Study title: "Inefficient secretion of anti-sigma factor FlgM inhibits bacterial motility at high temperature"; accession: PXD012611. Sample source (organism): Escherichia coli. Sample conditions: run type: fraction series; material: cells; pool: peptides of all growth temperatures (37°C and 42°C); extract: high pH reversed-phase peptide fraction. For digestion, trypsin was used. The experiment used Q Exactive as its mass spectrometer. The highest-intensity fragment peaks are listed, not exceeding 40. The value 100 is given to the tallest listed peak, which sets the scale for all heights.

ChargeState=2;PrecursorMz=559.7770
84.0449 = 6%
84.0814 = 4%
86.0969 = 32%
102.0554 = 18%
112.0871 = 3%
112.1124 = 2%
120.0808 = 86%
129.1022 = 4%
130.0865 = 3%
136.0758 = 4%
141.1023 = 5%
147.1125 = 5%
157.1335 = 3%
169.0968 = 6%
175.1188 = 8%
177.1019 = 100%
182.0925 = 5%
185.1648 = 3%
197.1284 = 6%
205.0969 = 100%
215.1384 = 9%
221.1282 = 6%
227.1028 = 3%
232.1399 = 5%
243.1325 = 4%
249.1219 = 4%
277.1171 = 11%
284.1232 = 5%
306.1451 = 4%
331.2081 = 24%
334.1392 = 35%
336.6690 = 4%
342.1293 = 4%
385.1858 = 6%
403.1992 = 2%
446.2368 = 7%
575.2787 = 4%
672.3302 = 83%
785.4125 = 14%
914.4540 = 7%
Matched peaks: 175.1188 is y1 +R, 232.1399 is y2 +G, 331.2081 is y3 +V, 446.2368 is y4 +D, 575.2787 is y5 +E, 672.3302 is y6 +P, 336.6690 is y6(2+), 785.4125 is y7 +L, 914.4540 is y8 +E, 205.0969 is b2 +GF, 334.1392 is b3 +E, 177.1019 is a2, 306.1451 is a3, 215.1384 is int. EL-CO, 227.1028 is int. PE, 243.1325 is int. EL, 249.1219 is int. FE-CO, 277.1171 is int. FE, 342.1293 is int. PED, 84.0449 is imm(E-H2O), 86.0969 is imm(L/I), 102.0554 is imm(E), 112.0871 is imm(R-NH3), 120.0808 is imm(F)
Sequence: GFELPEDVGR
Assignment confidence: secure, 99%
Explained intensity: 89%; Bonds covered: 8 of 9; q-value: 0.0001; Source protein: DnaA regulatory inactivator Hda (hda, P69933); Stretches of unproven order: G1-F2